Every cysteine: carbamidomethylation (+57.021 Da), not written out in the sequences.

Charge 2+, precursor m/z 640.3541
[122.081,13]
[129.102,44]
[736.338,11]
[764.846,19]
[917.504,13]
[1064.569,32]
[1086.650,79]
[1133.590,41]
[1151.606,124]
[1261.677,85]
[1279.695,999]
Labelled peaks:
ion	m/z
y8	917.50
y9 +F	1064.57
y10 +S	1151.61
b10	1133.59
y1-H2O	129.10
precursor	1279.70
Best candidate: KSFEDRVGTIK, 90%
Modified residues: none | Molecular formula: C56H94N16O18 | Mass error: +0.3 ppm | Share of listed intensity explained: 86% | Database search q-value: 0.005

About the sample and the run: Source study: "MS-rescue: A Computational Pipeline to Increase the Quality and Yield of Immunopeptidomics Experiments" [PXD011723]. Sample species: Homo sapiens. Measurement was carried out with no protease digestion. Instrument used: Orbitrap Fusion Lumos.